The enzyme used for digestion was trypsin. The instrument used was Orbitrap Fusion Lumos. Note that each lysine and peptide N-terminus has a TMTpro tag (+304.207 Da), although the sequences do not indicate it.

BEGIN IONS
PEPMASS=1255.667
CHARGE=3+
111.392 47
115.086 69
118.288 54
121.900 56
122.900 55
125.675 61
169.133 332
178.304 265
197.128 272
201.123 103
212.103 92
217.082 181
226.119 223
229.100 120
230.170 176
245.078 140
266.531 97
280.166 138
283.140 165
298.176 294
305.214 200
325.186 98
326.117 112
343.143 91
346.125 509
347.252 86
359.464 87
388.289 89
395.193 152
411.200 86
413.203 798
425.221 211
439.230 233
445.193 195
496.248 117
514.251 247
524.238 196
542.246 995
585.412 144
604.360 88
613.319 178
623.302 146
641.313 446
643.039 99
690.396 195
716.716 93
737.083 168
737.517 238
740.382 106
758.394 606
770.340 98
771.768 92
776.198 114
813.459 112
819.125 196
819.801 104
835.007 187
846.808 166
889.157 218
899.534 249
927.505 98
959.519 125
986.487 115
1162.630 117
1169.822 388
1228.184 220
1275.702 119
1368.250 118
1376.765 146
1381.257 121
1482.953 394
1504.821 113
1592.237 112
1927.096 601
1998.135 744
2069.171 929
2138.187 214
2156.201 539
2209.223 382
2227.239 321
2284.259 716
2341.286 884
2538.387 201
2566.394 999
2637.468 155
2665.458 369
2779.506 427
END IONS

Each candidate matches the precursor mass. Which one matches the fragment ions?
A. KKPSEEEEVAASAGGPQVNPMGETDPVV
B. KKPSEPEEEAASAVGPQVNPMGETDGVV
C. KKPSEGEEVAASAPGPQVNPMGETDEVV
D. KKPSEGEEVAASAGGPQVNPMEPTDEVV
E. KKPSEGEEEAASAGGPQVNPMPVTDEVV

The answer is E. Matched b and y ions stand at 4 for A, 4 for B, 6 for C, 6 for D and 18 for E.

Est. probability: 0.99
Matched peaks: 169.133 int(PV-CO) | 197.128 int(PV) | 201.123 int(VT) | 212.103 int(NP) | 217.082 int(SE) | 226.119 int(PQ) | 229.100 int(PM) | 245.078 int(DE) | 280.166 int(PVT-H2O) | 283.140 int(GPQ) | 298.176 int(PVT) | 305.214 tag ion | 325.186 int(PQV) | 343.143 int(NPM) | 346.125 int(TDE) | 413.203 int(PVTD) | 425.221 int(PMPV) | 439.230 int(PQVN) | 445.193 int(VTDE) | 542.246 int(PVTDE) | 585.412 b_2++ | 641.313 int(PVTDEV) | 737.517 b_1+ | 740.382 y_7-H2O+ | 758.394 y_7+ | 835.007 b_7++ | 899.534 b_8++ | 986.487 y_9+ | 1162.630 b_15-NH3++ | 1169.822 b_2+ | 1381.257 b_19-H2O++ | 1482.953 b_5+ | 1927.096 b_9+ | 1998.135 b_10+ | 2069.171 b_11+ | 2138.187 b_12-H2O+ | 2156.201 b_12+ | 2209.223 b_13-H2O+ | 2227.239 b_13+ | 2284.259 b_14+ | 2341.286 b_15+ | 2538.387 a_17+ | 2566.394 b_17+ | 2637.468 a_18+ | 2665.458 b_18+ | 2779.506 b_19+